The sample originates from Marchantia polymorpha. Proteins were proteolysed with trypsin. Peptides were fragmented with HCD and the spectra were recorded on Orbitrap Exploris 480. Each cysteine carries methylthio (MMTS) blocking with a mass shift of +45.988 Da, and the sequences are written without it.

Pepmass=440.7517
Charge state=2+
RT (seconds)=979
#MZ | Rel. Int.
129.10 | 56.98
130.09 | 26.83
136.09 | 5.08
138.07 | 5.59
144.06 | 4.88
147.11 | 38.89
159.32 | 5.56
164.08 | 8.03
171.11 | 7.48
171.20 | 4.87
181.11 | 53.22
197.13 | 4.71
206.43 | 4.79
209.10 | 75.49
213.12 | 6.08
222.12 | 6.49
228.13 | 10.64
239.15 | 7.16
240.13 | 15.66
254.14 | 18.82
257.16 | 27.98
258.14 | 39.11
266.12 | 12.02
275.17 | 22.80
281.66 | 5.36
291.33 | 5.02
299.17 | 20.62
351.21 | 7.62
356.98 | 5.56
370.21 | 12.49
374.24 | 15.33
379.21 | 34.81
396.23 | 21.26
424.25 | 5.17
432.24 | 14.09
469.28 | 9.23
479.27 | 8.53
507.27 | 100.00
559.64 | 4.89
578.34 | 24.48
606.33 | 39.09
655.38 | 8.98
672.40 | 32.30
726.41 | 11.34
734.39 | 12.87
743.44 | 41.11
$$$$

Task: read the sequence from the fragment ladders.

The precursor is at m/z 440.7517, its charge is 2+, and its neutral mass is 879.489 Da.

For the y series, read from the C-terminus and start from water plus a proton (19.018):
y1 147.11: +128.09 = K
y2 275.17: +128.06 = Q
y3 374.24: +99.07 = V
y ion 672.40: +298.16 = a gap that this step does not resolve
y ion 743.44: +71.04 = A
From the end of the y ladder to the whole peptide (MH+): 137.06 = H

b ladder, starting at 1.007 for a proton, read from the N-terminus:
b2 209.10: +208.09 = perhaps A + H (order unknown)
b3 266.12: +57.02 = G
b4 379.21: +113.09 = L/I
b5 507.27: +128.06 = Q
b6 606.33: +99.06 = V
b7 734.39: +128.06 = Q
From the last b ion to the whole peptide (MH+ - H2O): 128.10 = K

Calculated mass 879.493 Da; matched peptide HAGLQVQK. The steps do not tell L from I, so the letters chosen there are not shown by the ladders.

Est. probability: 99%
Peak identities: y1 (147.11), y2 (275.17), y3 (374.24), y6 (672.40), y7 (743.44), b2 (209.10), b3 (266.12), b4 (379.21), b5 (507.27), b5(2+) (254.14), b6 (606.33), b7 (734.39), y1-18 (129.10), y1-17 (130.09), y2-18 (257.16), y2-17 (258.14), y6-17 (655.38), y7-17 (726.41), a2 (181.11), a4 (351.21), a5 (479.27), a6 (578.34), prec-17(2+) (432.24), internal GL (171.11), internal QV (228.13), internal GLQ (299.17), internal AGLQ (370.21), internal LQVQ (469.28)